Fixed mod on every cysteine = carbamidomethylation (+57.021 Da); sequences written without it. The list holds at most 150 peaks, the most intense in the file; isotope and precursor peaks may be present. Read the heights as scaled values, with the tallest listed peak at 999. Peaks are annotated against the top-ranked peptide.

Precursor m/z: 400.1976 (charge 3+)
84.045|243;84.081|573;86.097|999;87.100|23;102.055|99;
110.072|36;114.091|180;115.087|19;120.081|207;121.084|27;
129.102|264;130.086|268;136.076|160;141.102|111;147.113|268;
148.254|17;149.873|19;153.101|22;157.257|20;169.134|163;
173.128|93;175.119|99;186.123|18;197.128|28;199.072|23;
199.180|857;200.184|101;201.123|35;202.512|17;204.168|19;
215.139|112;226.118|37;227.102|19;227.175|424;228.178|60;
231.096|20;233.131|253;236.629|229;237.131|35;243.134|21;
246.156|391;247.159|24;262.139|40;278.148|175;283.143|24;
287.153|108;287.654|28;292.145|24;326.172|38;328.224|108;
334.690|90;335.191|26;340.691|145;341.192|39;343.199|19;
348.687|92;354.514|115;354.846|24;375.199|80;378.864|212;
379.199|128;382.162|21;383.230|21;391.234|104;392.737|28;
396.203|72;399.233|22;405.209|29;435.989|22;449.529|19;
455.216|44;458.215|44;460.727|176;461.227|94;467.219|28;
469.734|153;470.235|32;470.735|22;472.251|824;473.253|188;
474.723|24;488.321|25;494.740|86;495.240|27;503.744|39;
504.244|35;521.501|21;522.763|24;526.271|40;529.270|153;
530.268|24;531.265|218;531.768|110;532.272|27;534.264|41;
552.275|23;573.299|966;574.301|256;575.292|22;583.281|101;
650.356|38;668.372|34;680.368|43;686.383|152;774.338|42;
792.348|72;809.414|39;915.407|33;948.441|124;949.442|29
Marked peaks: 147.113 (y1) | 262.139 (y2) | 680.368 (y5) | 340.691 (y5++) | 809.414 (y6) | 405.209 (y6++) | 469.734 (y7++) | 526.271 (y8++) | 129.102 (y1-H2O) | 130.086 (y1-NH3) | 343.199 (y3-H2O) | 396.203 (y6-H2O++) | 460.727 (y7-H2O++) | 197.128 (b2-CH4SO) | 326.172 (b3-CH4SO) | 233.131 (a2) | 378.864 (precursor-CH4SO+++) | 534.264 (YRVD internal) | 84.045 (imm(E-H2O)) | 84.081 (imm(K-NH3)) | 86.097 (imm(L/I)) | 102.055 (imm(E)) | 136.076 (imm(Y)) | 87.100 (imm(L/I) isotope) | 341.192 (y5++ isotope) | 379.199 (precursor-CH4SO+++ isotope) | 461.227 (y7-H2O++ isotope) | 470.235 (y7++ isotope) | 470.735 (y7++ 2nd isotope)
What it could be:
#1 M[Oxidation]IEEYRVDK, probability 99%
PTMs: oxidation on M1
Precursor error: +0.8 ppm
Bonds covered: 6 of 8
Precursor neutral mass: 1197.571 Da

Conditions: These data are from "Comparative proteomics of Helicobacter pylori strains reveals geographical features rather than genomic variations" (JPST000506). Sample conditions: organism: Helicobacter pylori. Proteins were digested with trypsin.